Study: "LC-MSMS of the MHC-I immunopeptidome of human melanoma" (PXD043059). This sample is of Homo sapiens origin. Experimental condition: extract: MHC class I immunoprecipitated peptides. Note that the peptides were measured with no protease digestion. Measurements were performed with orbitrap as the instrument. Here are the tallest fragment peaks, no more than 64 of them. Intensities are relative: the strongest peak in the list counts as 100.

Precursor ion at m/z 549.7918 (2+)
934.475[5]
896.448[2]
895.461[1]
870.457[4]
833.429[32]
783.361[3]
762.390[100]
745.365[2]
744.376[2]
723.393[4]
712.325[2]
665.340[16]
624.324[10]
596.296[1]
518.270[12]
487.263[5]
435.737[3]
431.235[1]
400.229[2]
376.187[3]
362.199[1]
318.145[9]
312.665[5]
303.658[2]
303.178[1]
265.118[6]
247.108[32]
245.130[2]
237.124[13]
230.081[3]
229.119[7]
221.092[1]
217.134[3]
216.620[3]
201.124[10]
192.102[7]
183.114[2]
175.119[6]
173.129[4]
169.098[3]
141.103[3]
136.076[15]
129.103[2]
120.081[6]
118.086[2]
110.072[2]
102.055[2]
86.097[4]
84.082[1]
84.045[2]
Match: DIFVHSPQR (0.99)
PTMs: none | Elemental formula: C49H75N15O14 | Precursor mass error: +6.6 ppm | Intensity explained: 21% | Cleavages seen: 7 of 8 | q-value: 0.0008 | Protein's organism: Homo sapiens | Precursor neutral mass: 1097.569 Da
Peak identities: immonium Q-NH3 (84.05), immonium L/I (86.10), immonium H (110.07), immonium F (120.08), y1 (175.12), a2 (201.12), b2 (229.12), y2 (303.18), y5-H2O²⁺ (303.66), y5²⁺ (312.67), y6²⁺ (362.20), b3 (376.19), y3 (400.23), y7²⁺ (435.74), y4 (487.26), y5 (624.32), y6 (723.39), y7 (870.46)
Probably co-isolated: YTAPFSQQR [z=2] - b2 (265.12), y3 (431.24), y4 (518.27), y5 (665.34), y6 (762.39), y7 (833.43), y8 (934.48)